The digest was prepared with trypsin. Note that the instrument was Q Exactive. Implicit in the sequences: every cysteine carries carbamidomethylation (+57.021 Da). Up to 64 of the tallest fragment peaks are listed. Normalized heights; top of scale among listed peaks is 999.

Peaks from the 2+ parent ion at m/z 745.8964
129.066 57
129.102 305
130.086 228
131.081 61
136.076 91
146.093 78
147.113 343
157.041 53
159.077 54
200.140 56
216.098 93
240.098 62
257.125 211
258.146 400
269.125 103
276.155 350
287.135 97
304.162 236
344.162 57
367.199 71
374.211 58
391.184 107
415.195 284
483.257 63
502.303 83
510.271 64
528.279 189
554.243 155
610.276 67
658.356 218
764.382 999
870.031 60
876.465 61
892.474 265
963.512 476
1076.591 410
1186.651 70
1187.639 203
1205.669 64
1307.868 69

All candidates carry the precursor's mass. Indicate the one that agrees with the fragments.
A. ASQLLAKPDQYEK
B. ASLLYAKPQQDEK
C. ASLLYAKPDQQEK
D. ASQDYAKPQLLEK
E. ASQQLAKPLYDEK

The answer is ASQQLAKPLYDEK, option E. b and y ions matched in the spectrum: 4 for A, 4 for B, 3 for C, 4 for D and 12 for E.

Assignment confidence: almost certain
Fragment matches: y_1 (147.113) | y_2 (276.155) | y_3 (391.184) | y_4 (554.243) | y_6 (764.382) | y_7 (892.474) | y_8 (963.512) | y_9 (1076.591) | b_2 (159.077) | b_3 (287.135) | b_4 (415.195) | b_5 (528.279) | y_1-18 (129.102) | y_1-17 (130.086) | y_2-18 (258.146) | y_10-18 (1186.651) | y_10-17 (1187.639) | y_11-17^2 (658.356) | b_3-18 (269.125) | b_5-18 (510.271) | a_2 (131.081) | internal AK (200.140) | internal SQ (216.098) | internal QQ (257.125) | internal KPLY (502.303) | immonium Y (136.076)